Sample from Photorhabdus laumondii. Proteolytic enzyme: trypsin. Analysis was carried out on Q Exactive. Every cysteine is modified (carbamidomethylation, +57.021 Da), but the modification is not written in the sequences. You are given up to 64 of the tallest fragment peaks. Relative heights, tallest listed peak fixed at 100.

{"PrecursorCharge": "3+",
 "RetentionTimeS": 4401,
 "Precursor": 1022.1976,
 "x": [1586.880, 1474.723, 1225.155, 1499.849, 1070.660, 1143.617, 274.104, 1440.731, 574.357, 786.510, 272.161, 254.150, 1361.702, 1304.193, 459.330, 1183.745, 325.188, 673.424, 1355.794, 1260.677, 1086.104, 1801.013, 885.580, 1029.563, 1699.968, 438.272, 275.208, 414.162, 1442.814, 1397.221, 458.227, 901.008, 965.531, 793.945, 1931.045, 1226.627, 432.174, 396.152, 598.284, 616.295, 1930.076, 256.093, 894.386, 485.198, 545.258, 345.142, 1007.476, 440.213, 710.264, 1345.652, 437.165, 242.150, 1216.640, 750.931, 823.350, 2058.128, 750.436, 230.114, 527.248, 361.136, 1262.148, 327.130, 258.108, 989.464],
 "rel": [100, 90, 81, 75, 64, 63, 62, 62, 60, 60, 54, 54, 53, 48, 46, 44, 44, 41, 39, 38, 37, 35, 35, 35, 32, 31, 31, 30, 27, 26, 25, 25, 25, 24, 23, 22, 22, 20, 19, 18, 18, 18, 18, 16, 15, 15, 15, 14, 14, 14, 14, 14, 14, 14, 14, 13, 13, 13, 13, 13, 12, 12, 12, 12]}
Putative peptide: ALSADSAYDIQETLSGSGDLGQVLVDAIKK - 99%
Theoretical neutral mass: 3063.5612 Da
Error: +3.2 ppm
Explained intensity: 84%
Bond coverage: 24 of 29
Source protein: Universal stress protein A (uspA, P60004)
Location: 72-101
Taxon: Photorhabdus laumondii
Interpreted peaks: 230.11 internal QE-28, 242.15 internal IQ, 254.15 b3-18, 256.09 internal SAD-18, 258.11 internal QE, 272.16 b3, 274.10 internal SAD, 275.21 y2, 325.19 b4-18, 345.14 internal ADSA, 361.14 internal SADS, 437.17 internal DSAY, 440.21 b5-18, 458.23 b5, 459.33 y4, 527.25 b6-18, 545.26 b6, 574.36 y5, 598.28 b7-18, 616.30 b7, 673.42 y6, 750.44 y15^2, 750.93 y15^2+i, 786.51 y7, 793.95 y16^2, 885.58 y8, 894.39 b9, 901.01 y18^2, 965.53 y19^2, 989.46 b10-18, 1007.48 b10, 1029.56 y20^2, 1070.66 y10, 1086.10 y21^2, 1143.62 y22^2, 1183.75 y11, 1216.64 y23-17^2, 1225.16 y23^2, 1260.68 y24^2, 1304.19 y25^2, 1355.79 y13, 1361.70 y26^2, 1397.22 y27^2, 1440.73 y28^2, 1442.81 y14, 1499.85 y15, 1586.88 y16, 1699.97 y17, 1801.01 y18, 1930.08 y19, 2058.13 y20